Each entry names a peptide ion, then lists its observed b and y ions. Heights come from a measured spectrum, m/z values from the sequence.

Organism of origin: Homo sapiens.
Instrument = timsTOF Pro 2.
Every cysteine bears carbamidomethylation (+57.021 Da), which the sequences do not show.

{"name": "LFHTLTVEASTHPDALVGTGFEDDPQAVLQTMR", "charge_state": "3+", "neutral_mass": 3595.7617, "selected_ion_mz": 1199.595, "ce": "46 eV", "mz_array": [398.219, 499.266, 535.266, 612.350, 648.350, 747.418, 867.446, 916.981, 1043.567, 1158.594, 1200.626, 1277.608, 1475.217], "intensity_array": [61, 52, 34, 64, 39, 57, 100, 67, 66, 14, 91, 76, 67], "assignment": ["b3", "b4", "y4", "b5", "y5", "y6", "b16 2+", "b17 2+", "y9", "y10", "b11", "b24 2+", "b28 2+"]}

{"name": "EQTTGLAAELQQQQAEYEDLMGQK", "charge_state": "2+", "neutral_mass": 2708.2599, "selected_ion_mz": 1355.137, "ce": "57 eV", "mz_array": [258.108, 332.193, 463.233, 576.317, 630.309, 691.344, 701.346, 772.384, 820.387, 901.426, 1014.510, 1112.493, 1142.569, 1183.530, 1270.627, 1311.589, 1567.706], "intensity_array": [68, 49, 100, 26, 72, 58, 44, 29, 79, 100, 51, 23, 54, 46, 32, 45, 38], "assignment": ["b2", "y3", "y4", "y5", "b6", "y6", "b7", "b8", "y7", "b9", "b10", "y9", "b11", "y10", "b12", "y11", "y13"]}

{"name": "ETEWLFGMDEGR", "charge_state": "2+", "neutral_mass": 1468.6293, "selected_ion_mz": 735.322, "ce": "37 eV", "mz_array": [231.098, 232.140, 360.140, 361.183, 546.219, 607.250, 659.304, 664.272, 806.372, 811.340, 924.424, 1110.504, 1239.546], "intensity_array": [33, 37, 48, 31, 22, 13, 28, 56, 22, 100, 29, 20, 21], "assignment": ["b2", "y2", "b3", "y3", "b4", "y5", "b5", "y6", "b6", "y7", "y8", "y9", "y10"]}

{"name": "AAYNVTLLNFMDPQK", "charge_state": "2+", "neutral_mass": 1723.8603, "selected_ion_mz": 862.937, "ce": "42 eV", "mz_array": [372.224, 420.188, 733.388, 879.403, 992.487, 1105.571, 1107.583, 1206.619], "intensity_array": [68, 100, 94, 64, 94, 34, 57, 66], "assignment": ["y3", "b4", "b7", "y7", "y8", "y9", "b10", "y10"]}

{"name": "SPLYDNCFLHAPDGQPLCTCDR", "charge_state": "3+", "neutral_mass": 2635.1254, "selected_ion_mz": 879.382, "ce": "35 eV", "mz_array": [461.199, 461.239, 525.229, 576.266, 624.279, 659.779, 659.798, 695.298, 711.255, 763.827, 824.339, 850.340, 858.378, 893.904, 921.392, 973.919, 1030.940, 1043.462, 1088.454, 1106.472, 1110.492, 1169.986, 1221.499, 1226.528, 1318.551, 1318.589, 1639.732], "intensity_array": [59, 34, 16, 26, 50, 77, 100, 39, 46, 52, 17, 19, 34, 26, 33, 43, 32, 32, 53, 27, 47, 35, 25, 24, 29, 39, 3], "assignment": ["y7 2+", "b4", "y8 2+", "b5", "b10 2+", "y11 2+", "b11 2+", "y12 2+", "y5", "y13 2+", "y6", "b7", "b15 2+", "y15 2+", "y7", "y16 2+", "y17 2+", "b18 2+", "y18 2+", "y9", "b9", "y19 2+", "y10", "y20 2+", "y11", "b11", "y14"]}

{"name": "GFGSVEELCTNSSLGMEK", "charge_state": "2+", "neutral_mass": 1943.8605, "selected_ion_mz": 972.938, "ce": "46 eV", "mz_array": [349.151, 464.217, 577.262, 577.301, 751.365, 819.388, 865.408, 966.456, 1126.487, 1239.571, 1368.574, 1368.613, 1497.656], "intensity_array": [68, 61, 63, 55, 6, 60, 100, 98, 76, 80, 70, 47, 53], "assignment": ["b4", "y4", "b6", "y5", "y7", "b8", "y8", "y9", "y10", "y11", "b13", "y12", "y13"]}

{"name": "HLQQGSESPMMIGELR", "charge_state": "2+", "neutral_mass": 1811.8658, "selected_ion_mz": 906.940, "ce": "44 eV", "mz_array": [251.150, 379.209, 474.267, 651.321, 718.392, 867.396, 1033.517, 1095.489, 1249.592, 1306.613, 1434.672, 1562.730], "intensity_array": [42, 39, 33, 7, 58, 47, 100, 36, 32, 46, 41, 37], "assignment": ["b2", "b3", "y4", "b6", "y6", "b8", "y9", "b10", "y11", "y12", "y13", "y14"]}

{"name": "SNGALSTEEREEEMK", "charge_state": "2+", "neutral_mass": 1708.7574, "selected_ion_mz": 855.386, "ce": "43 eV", "mz_array": [330.141, 407.196, 443.225, 665.281, 821.382, 950.425, 1079.467, 1174.533, 1180.515, 1267.547, 1303.576, 1380.631, 1432.619], "intensity_array": [74, 100, 74, 22, 48, 49, 30, 61, 36, 34, 68, 55, 35], "assignment": ["b4", "y3", "b5", "y5", "y6", "y7", "y8", "b11", "y9", "y10", "b12", "y11", "b13"]}

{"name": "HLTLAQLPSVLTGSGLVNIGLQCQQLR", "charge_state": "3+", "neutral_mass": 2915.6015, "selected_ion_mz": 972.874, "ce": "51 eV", "mz_array": [664.378, 666.388, 777.462, 832.409, 961.547, 1002.515], "intensity_array": [28, 36, 100, 62, 33, 22], "assignment": ["b6", "b13 2+", "b7", "y6", "b9", "y8"]}

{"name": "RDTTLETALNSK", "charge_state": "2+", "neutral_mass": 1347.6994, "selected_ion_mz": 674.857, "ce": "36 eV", "mz_array": [348.188, 373.183, 474.231, 633.357, 716.357, 762.399, 817.405, 888.442, 1001.526, 1115.569, 1202.601], "intensity_array": [69, 53, 60, 62, 69, 45, 5, 49, 100, 22, 27], "assignment": ["y3", "b3", "b4", "y6", "b6", "y7", "b7", "b8", "b9", "b10", "b11"]}

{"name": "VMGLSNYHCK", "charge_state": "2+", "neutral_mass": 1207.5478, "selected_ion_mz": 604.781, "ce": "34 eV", "mz_array": [288.138, 444.202, 721.309, 808.341, 902.419, 921.425, 978.446], "intensity_array": [51, 71, 45, 100, 94, 82, 53], "assignment": ["b3", "y3", "y5", "y6", "b8", "y7", "y8"]}

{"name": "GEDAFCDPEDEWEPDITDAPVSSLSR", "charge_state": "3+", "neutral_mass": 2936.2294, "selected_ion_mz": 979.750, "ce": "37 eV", "mz_array": [302.098, 373.135, 516.770, 520.204, 549.299, 573.312, 648.367, 679.352, 680.234, 743.873, 745.420, 795.261, 816.457, 836.912, 931.484, 1021.357, 1032.532, 1071.995, 1136.384, 1145.616, 1260.643, 1265.426, 1357.696, 1451.506, 1580.548], "intensity_array": [20, 17, 23, 11, 51, 53, 22, 100, 24, 22, 11, 43, 4, 29, 18, 30, 26, 12, 17, 17, 26, 6, 14, 16, 8], "assignment": ["b3", "b4", "y10 2+", "b5", "y5", "y11 2+", "y6", "y13 2+", "b6", "y14 2+", "y7", "b7", "y8", "y15 2+", "y9", "b9", "y10", "y19 2+", "b10", "y11", "y12", "b11", "y13", "b12", "b13"]}